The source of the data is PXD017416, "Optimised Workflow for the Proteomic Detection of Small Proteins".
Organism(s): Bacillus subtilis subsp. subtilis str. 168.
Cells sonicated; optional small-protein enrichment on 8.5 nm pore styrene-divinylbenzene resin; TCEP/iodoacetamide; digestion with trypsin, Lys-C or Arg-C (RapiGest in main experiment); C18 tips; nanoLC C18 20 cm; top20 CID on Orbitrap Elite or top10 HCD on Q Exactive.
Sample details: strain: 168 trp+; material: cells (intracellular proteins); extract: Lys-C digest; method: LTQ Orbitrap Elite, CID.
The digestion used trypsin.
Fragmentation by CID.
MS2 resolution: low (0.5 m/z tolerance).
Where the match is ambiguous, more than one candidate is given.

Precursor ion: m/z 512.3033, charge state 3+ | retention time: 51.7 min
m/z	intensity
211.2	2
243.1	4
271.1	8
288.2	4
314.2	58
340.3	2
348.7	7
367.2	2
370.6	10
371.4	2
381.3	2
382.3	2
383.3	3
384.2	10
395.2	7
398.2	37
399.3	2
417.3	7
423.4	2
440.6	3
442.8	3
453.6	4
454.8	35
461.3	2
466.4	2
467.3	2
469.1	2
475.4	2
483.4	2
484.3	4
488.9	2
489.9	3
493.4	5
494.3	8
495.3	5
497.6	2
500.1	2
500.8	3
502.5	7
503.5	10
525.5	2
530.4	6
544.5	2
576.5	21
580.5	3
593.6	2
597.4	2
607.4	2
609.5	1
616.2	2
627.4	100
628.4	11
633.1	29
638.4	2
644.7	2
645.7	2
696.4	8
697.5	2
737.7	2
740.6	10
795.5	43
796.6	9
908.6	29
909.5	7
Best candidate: no peptide assigned
Observed mass: 1533.888 Da